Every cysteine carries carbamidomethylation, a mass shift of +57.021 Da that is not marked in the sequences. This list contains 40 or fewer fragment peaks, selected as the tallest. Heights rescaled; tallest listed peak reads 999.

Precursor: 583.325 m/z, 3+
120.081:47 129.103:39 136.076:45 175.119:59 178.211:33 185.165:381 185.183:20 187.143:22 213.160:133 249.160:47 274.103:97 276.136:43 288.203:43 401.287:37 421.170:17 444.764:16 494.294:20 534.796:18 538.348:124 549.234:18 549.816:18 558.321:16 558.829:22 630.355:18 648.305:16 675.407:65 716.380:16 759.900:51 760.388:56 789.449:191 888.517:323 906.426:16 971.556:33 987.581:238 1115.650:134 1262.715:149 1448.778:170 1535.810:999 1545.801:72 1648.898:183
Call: VLSGEFQVVNHHLLR (near certain, 99%)
Theoretical neutral mass: 1746.9529 Da
Backbone bonds with an ion: 13 of 14
Protein match: Ribonucleoside-diphosphate reductase (LOC113497121, A0A7E5VVK6)
Taxon: Trichoplusia ni
Stretches of unproven order: G4-E5
Matched peaks:
120.081 47 F immonium
129.103 39 n/a
136.076 45 n/a
175.119 59 y(1)
178.211 33 n/a
185.165 381 a(2)
185.183 20 n/a
187.143 22 n/a
213.160 133 b(2)
249.160 47 n/a
274.103 97 int SGE
276.136 43 int FQ
288.203 43 y(2)
401.287 37 y(3)
421.170 17 int SGEF
444.764 16 y(7)^2
494.294 20 y(8)^2
534.796 18 n/a
538.348 124 y(4)
549.234 18 n/a
549.816 18 y(9)-17^2
558.321 16 y(9)^2
558.829 22 n/a
630.355 18 n/a
648.305 16 n/a
675.407 65 y(5)
716.380 16 y(12)-17^2
759.900 51 y(13)-17^2
760.388 56 n/a
789.449 191 y(6)
888.517 323 y(7)
906.426 16 n/a
971.556 33 n/a
987.581 238 y(8)
1115.650 134 y(9)
1262.715 149 y(10)
1448.778 170 y(12)
1535.810 999 y(13)
1545.801 72 n/a
1648.898 183 y(14)

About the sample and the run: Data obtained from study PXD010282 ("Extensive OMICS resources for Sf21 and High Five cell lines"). Organisms in this study: Spodoptera frugiperda and Trichoplusia ni. Sample conditions: strain: High Five; material: cells; extract: tryptic peptides, high pH reversed-phase prefractionated; method: MaxQuant Andromeda peak list, HCD FTMS. Digestion of the proteins employed trypsin. Fragment m/z values are singly charged equivalents where a charge could be assigned, and as recorded otherwise.